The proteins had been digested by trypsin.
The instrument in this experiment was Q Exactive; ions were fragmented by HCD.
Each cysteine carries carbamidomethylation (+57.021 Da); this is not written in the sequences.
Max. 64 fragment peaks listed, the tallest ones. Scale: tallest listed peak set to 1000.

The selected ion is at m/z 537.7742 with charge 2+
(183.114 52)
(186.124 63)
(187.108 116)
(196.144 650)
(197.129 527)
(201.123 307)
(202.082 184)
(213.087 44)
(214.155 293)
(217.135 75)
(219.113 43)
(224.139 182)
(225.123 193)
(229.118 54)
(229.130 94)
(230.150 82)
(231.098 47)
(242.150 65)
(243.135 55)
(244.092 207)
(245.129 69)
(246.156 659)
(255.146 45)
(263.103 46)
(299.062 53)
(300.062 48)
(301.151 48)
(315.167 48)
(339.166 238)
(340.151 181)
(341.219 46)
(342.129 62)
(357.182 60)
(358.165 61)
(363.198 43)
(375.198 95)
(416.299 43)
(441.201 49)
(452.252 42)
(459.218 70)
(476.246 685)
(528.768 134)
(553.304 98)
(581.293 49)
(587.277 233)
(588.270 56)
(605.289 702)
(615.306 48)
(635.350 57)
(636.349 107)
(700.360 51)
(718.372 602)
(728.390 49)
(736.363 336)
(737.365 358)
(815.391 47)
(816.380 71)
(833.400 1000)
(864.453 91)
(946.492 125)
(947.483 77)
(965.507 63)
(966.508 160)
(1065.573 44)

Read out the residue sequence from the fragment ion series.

The precursor sits at m/z 537.7742 with charge 2+, so the neutral mass is 1073.534 Da.

The y ladder begins at 19.018 (water plus a proton) and is read from the C-terminus:
y2 246.156: +227.138 = maybe A + R, or L/I + N, or Q + V; order not shown
y3 375.198: +129.042 = E
y4 476.246: +101.048 = T
y5 605.289: +129.043 = E
y6 718.372: +113.083 = L/I
y7 833.400: +115.028 = D
y8 946.492: +113.092 = L/I
Mass difference, last y ion to MH+: 128.05 = Q

Combined: QLDLETE<227.138>. These steps give only the mass of each gap. I and L are not distinguished.

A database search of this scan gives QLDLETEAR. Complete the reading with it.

227.138: AR, 227.138 by calculation
Its calculated mass is 1073.535 Da, and the precursor gives 1073.534.

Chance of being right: 99%
Identified fragments:
201.123 → int. LD-28
213.087 → int. ET-18
214.155 → a2
224.139 → b2-18
225.123 → b2-17
229.118 → int. LD
229.130 → y2-17
231.098 → int. ET
242.150 → b2
243.135 → int. LE
246.156 → y2
339.166 → b3-18
340.151 → b3-17
375.198 → y3
452.252 → b4-18
459.218 → y4-17
476.246 → y4
528.768 → precursor-18(2+)
581.293 → b5-18
587.277 → y5-18
605.289 → y5
718.372 → y6
815.391 → y7-18
816.380 → y7-17
833.400 → y7
946.492 → y8
Looks chimeric with: AGDVSNVTKPFETSR [z=3] - b3 244.092, y3 363.198, y6 736.363, y7 864.453, y8 965.507